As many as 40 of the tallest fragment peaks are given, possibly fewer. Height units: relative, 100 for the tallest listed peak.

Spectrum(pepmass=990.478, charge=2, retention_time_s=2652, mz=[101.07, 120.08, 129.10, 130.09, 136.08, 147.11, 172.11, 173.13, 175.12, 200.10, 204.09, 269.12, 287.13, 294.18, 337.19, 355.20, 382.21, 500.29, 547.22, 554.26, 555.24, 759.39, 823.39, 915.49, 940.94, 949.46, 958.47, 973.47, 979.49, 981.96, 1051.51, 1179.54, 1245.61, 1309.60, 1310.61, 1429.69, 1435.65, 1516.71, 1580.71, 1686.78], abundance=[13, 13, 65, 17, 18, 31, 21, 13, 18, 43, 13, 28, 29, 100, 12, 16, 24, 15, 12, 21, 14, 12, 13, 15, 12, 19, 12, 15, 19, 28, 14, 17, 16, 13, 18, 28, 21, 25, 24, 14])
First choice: QATVGDVNTDRPGM[Oxidation]LDFK (high); or QATVGDVNTDRP[Oxidation]GMLDFK (very low)
Monoisotopic mass: 1978.9418 Da; Bonds covered: 7 of 17; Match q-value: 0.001; Precursor neutral mass: 1978.941 Da; Stretches of unproven order: Q1-A2, T3-V4, G5-V7, N8-D10, P12-D16
Fragment assignments for the leading candidate: 147.11 is y1+ | 294.18 is y2+ | 823.39 is y7+ | 979.49 is y8+ | 1309.60 is y11+ | 1580.71 is y14+ | 200.10 is b2+ | 1686.78 is b16+ | 129.10 is y1-H2O+ | 130.09 is y1-NH3+ | 915.49 is y8-CH4SO+ | 1245.61 is y11-CH4SO+ | 382.21 is b4-H2O+ | 554.26 is b6-H2O+ | 555.24 is b6-NH3+ | 101.07 is a1+ | 172.11 is a2+ | 958.47 is parent-CH4SO++ | 981.96 is parent-NH3++ | 120.08 is imm(F) | 1310.61 is y11+ 13C

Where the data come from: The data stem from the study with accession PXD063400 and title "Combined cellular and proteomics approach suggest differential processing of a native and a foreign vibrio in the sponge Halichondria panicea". The protease here was trypsin. Fragmentation: HCD; instrument: Q Exactive Plus.